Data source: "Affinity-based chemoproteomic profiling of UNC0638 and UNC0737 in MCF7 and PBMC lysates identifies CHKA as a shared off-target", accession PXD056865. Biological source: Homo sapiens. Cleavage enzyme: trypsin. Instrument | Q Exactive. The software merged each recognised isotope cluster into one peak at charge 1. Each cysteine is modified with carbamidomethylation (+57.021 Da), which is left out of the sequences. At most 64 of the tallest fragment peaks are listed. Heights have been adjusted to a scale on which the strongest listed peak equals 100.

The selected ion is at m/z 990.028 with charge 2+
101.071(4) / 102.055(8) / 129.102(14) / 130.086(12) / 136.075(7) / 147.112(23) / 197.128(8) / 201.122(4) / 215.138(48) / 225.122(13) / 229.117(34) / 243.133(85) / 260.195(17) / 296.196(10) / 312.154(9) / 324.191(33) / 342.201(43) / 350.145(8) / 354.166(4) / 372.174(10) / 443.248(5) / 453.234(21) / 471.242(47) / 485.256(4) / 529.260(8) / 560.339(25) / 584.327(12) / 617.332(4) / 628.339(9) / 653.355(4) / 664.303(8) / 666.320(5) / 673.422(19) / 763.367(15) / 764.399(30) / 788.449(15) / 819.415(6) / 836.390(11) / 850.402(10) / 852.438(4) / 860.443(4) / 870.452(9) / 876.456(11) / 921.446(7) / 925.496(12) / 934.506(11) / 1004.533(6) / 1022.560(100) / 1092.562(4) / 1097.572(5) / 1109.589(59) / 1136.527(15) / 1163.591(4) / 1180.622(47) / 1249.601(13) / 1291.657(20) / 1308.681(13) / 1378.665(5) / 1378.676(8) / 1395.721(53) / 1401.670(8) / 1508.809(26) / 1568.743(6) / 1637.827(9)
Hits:
#1 ELVELSQASPHDISNVLK (99%)
Modifications: none | Formula: C86H143N23O30 | Calculated mass: 1978.0371 Da | Intensity explained: 79% | Cleavages seen: 14 of 17 | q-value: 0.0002 | Protein match: Rho GTPase-activating protein 45 (ARHGAP45, Q92619) | Residues: 817-834
Peak annotations: 101.071 [immonium Q]; 102.055 [a(1)]; 129.102 [y(1)-H2O]; 130.086 [y(1)-NH3]; 147.112 [y(1)]; 201.122 [int. LS]; 215.138 [a(2)]; 225.122 [b(2)-H2O]; 229.117 [int. VE]; 243.133 [b(2)]; 260.195 [y(2)]; 324.191 [b(3)-H2O]; 342.201 [b(3)]; 350.145 [int. PHD]; 443.248 [a(4)]; 453.234 [b(4)-H2O]; 471.242 [b(4)]; 560.339 [y(5)]; 584.327 [b(5)]; 653.355 [b(6)-H2O]; 664.303 [int. PHDISN]; 673.422 [y(6)]; 788.449 [y(7)]; 819.415 [y(15)^2+]; 852.438 [b(8)-H2O]; 870.452 [b(8)]; 925.496 [y(8)]; 1004.533 [y(9)-H2O]; 1022.560 [y(9)]; 1092.562 [y(10)-NH3]; 1109.589 [y(10)]; 1163.591 [y(11)-NH3]; 1180.622 [y(11)]; 1291.657 [y(12)-NH3]; 1308.681 [y(12)]; 1378.676 [y(13)-NH3]; 1395.721 [y(13)]; 1508.809 [y(14)]; 1637.827 [y(15)]